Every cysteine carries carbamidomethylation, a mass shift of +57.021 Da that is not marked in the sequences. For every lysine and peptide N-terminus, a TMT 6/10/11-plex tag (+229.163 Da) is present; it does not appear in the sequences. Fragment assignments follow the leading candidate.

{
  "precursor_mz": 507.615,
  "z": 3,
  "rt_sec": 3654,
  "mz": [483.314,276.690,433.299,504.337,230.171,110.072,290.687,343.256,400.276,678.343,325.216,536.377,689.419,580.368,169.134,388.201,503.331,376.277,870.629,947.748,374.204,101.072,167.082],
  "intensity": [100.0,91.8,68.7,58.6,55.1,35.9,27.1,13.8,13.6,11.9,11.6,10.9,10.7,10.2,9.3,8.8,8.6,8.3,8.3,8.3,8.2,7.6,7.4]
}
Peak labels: {"b3-H3PO4": 483.31, "y2": 433.30, "y3": 504.34, "whole tag": 230.17, "b1": 343.26, "b2": 400.28, "b4": 678.34, "y6": 689.42, "b4-H3PO4": 580.37, "y1": 376.28}
Top candidate: LGT(+79.97)PPGGGAAGK, 99%
Mods: phosphorylation on T3
Monoisotopic mass: 1519.8165 Da
Explained intensity: 59%
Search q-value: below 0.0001
Source protein: Potassium/sodium hyperpolarization-activated cyclic nucleotide-gated channel 1 (Hcn1, O88704)
Organism: Mus musculus

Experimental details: Species of origin: Mus musculus. The sample: method: TMT labelled, phosphopeptide enrichment, LC-MS/MS. The protein sample was treated with trypsin for digestion. Fragmentation by HCD.